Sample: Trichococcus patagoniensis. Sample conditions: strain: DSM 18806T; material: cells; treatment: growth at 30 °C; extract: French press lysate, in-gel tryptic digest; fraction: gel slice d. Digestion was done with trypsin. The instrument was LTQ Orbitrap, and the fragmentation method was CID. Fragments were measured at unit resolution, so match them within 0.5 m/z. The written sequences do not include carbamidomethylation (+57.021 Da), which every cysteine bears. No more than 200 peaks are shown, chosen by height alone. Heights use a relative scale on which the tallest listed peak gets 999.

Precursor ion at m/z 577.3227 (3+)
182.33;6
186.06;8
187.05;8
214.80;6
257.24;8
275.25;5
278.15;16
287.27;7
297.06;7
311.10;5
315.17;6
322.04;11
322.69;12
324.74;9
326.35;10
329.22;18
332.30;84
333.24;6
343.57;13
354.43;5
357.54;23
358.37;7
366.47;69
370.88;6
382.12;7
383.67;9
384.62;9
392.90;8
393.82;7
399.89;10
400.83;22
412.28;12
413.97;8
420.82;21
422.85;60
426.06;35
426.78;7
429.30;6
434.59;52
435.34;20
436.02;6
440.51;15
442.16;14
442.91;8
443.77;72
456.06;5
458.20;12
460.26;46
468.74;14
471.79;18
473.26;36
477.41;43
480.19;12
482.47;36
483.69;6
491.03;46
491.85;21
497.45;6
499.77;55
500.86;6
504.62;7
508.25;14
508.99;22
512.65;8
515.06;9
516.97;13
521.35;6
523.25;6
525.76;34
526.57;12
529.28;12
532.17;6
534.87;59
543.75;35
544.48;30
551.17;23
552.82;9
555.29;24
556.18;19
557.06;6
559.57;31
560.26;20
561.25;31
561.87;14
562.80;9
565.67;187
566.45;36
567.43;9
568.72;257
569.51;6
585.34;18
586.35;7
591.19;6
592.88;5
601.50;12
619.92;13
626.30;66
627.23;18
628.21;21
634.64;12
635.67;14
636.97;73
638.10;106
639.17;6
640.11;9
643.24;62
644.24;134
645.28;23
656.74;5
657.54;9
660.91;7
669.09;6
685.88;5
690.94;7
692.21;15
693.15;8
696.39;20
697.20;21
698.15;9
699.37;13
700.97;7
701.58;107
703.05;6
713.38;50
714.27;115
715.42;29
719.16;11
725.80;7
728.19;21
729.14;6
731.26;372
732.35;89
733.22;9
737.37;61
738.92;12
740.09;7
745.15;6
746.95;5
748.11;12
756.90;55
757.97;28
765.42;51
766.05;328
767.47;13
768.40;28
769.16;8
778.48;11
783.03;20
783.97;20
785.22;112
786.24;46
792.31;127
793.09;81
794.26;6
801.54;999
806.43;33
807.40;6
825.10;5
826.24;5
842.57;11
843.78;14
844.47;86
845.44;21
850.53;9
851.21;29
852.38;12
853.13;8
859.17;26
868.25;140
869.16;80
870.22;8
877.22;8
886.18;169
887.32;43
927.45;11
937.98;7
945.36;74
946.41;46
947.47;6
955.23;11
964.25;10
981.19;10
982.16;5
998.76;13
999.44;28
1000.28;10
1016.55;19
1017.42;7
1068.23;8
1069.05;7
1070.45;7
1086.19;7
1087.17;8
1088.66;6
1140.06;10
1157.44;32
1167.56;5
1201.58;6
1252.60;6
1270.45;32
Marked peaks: 332.30 y3, 460.26 y4, 644.24 y6, 731.26 y7, 844.47 y8, 422.85 y8^2, 945.36 y9, 473.26 y9^2, 636.97 y13^2, 701.58 y14^2, 766.05 y15^2, 801.54 y16^2, 643.24 b6, 714.27 b7, 785.22 b8, 886.18 b9, 443.77 b9^2, 543.75 b11^2, 1157.44 b12, 1270.45 b13, 713.38 y7-H2O, 697.20 b7-NH3, 868.25 b9-H2O, 792.31 b16^2 or y16-H2O^2, 645.28 y6 iso1, 698.15 b7-NH3 iso1, 715.42 b7 iso1, 732.35 y7 iso1, 786.24 b8 iso1, 845.44 y8 iso1, 869.16 b9-H2O iso1, 887.32 b9 iso1, 946.41 y9 iso1
Putative peptide: KAEEANAATISALKGQK
Match confidence: almost certain, 99%
Modified residues: none | Calculated mass: 1728.9370 Da | Share of listed intensity explained: 55% | Species: Trichococcus patagoniensis | Measured neutral mass: 1728.946 Da | Order not fixed by the main ion series: A5-N6, G15-K17